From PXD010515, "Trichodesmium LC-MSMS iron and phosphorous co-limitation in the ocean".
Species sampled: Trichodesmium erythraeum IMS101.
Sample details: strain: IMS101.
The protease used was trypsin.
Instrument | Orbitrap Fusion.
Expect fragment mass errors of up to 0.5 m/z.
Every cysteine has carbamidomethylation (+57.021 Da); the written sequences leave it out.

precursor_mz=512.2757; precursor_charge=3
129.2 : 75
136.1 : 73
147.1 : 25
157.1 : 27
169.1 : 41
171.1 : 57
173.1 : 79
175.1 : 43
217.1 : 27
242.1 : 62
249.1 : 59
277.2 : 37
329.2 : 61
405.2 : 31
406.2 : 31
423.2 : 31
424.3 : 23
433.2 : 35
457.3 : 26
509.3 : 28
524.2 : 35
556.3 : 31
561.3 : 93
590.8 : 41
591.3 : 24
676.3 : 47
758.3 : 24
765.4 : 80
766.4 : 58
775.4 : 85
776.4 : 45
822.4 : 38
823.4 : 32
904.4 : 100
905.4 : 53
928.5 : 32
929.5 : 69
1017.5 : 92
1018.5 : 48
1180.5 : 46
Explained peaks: y_1 (147.1), y_4 (561.3), y_5 (676.3), y_6 (775.4), y_7 (904.4), y_8 (1017.5), y_8 2+ (509.3), y_9 (1180.5), y_9 2+ (590.8), b_2 (171.1), b_3 (242.1), y_6-NH3 (758.3), Y immonium (136.1), y_6 iso1 (776.4), y_7 iso1 (905.4), y_8 iso1 (1018.5)
Best candidate: LGALYLEVDEREK - 99%
Mods: none; Formula: C68H111N17O23; Precursor error: +0.9 ppm; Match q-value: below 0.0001; Source protein: Glycosyl transferase, family 2 (Tery_3371, Q10Z51); Position in protein: 207-219; Species: Trichodesmium erythraeum; Observed mass: 1533.805 Da